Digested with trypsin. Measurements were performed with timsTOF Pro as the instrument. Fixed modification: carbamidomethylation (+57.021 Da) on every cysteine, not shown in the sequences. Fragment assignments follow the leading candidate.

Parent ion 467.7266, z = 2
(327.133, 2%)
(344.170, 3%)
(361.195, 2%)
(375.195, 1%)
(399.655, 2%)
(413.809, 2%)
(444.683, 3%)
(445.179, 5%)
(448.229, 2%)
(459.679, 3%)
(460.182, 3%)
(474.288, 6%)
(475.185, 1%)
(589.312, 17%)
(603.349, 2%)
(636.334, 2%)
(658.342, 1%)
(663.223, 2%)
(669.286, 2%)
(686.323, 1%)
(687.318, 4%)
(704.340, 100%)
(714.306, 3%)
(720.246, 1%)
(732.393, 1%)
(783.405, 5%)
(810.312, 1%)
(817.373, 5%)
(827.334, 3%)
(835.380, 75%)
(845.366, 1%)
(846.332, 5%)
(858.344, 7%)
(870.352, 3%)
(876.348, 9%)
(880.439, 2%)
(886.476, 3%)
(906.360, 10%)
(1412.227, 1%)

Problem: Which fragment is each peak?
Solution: 474.288 y3 +LWR, 589.312 y4 +D, 704.340 y5 +D, 835.380 y6 +M, 344.170 y2-17, 686.323 y5-18, 687.318 y5-17, 817.373 y6-18, 475.185 MDDL internal

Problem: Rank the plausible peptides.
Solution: VMDDLWR
Certainty: very strong, 99%

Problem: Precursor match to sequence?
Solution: Since the calculated m/z is 467.7262, the error works out to +0.9 ppm.

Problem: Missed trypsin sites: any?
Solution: Missed sites: 0.

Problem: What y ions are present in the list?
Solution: y3, y4, y5 and y6.